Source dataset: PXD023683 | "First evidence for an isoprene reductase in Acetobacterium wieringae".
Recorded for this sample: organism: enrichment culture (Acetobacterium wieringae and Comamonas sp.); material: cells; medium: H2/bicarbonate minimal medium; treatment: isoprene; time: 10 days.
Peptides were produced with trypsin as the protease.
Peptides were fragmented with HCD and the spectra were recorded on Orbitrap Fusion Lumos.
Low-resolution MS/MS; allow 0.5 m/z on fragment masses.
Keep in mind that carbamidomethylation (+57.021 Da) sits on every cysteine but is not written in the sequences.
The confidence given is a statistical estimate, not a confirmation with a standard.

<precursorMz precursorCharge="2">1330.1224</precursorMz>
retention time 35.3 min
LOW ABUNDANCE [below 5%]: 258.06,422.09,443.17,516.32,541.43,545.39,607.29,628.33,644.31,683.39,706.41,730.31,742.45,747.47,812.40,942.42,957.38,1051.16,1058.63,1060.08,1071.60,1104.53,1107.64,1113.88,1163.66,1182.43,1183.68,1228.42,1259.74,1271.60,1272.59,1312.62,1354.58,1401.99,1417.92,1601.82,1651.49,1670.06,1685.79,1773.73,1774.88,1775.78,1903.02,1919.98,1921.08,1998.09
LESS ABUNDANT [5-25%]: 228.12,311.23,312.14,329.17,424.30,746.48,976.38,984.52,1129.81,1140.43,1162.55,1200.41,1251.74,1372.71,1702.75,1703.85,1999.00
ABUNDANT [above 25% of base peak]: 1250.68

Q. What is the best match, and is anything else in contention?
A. NITIVSEEATTQTAESGDENFFQK 99%

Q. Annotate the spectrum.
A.
mz,ion
683.39,y5
812.40,y6
984.52,y8
1071.60,y9
1200.41,y10
1271.60,y11
1372.71,y12
1601.82,y14
1702.75,y15
1773.73,y16
1903.02,y17
1060.08,y19^2
228.12,b2
329.17,b3
541.43,b5
628.33,b6
957.38,b9
1058.63,b10
1182.43,y10-H2O
1354.58,y12-H2O
1685.79,y15-NH3
311.23,b3-H2O
312.14,b3-NH3
424.30,b4-H2O
1259.74,a12
1272.59,y11 13C
1703.85,y15 13C
1774.88,y16 13C

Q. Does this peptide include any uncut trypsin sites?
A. Missed sites: 0.